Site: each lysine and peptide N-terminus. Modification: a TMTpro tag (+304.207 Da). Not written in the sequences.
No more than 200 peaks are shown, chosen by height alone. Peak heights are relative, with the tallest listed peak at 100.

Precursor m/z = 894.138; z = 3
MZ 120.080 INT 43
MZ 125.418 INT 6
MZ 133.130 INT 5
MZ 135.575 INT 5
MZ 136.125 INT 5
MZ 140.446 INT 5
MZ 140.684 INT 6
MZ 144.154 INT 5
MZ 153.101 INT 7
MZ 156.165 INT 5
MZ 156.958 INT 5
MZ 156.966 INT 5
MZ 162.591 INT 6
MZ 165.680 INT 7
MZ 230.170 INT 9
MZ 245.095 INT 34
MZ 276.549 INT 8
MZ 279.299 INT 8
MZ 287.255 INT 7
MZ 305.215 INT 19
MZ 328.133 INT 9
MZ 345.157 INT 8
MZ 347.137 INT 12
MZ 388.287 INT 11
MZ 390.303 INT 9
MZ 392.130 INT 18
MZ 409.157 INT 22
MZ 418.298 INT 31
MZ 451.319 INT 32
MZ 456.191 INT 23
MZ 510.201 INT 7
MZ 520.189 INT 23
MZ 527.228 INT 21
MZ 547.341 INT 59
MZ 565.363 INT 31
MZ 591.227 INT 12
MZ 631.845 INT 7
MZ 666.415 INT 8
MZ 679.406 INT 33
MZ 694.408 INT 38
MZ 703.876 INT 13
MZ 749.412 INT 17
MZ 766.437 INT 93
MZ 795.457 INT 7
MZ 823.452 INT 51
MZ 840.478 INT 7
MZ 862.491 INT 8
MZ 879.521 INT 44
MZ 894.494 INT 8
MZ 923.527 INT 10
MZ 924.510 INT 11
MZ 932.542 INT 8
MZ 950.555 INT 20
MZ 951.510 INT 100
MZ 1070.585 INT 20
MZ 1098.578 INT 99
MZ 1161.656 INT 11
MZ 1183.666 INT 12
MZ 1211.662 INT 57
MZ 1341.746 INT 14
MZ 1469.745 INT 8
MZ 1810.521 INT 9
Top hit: IEFEQFLPM(+15.99)M(+15.99)QAISNNK
Confidence: 99%
Mods: oxidation on M9 and oxidation on M10
Chemical formula: C107[13C]14H192N24[15N]4O35S2
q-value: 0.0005
From protein: Myosin light chain 1/3, skeletal muscle isoform (Myl1, P05977)
Precursor neutral mass: 2679.392 Da
Fragment matches:
451.319,y1 +K
565.363,y2 +N
679.406,y3 +N
766.437,y4 +S
879.521,y5 +I
950.555,y6 +A
1469.745,y10
418.298,b1 +I
547.341,b2 +E
694.408,b3 +F
823.452,b4 +E
951.510,b5 +Q
1098.578,b6 +F
1211.662,b7 +L
749.412,y4-NH3
862.491,y5-NH3
932.542,y6-H2O
1161.656,y8-CH4SO
390.303,a1
666.415,a3
795.457,a4
1070.585,a6
1183.666,a7
245.095,internal PM(+15.99)
347.137,internal M(+15.99)QA
392.130,internal PM(+15.99)M(+15.99)
520.189,internal PM(+15.99)M(+15.99)Q
591.227,internal PM(+15.99)M(+15.99)QA
120.080,imm. F
305.215,tag ion

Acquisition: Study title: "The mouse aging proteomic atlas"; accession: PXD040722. The biological source of the sample is Mus musculus. Recorded for this sample: strain: C57BL/6J; genotype: wild type; mixed in run: ages 6, 15, 24 and 30 months. enzyme=trypsin. Source instrument: Orbitrap Fusion Lumos.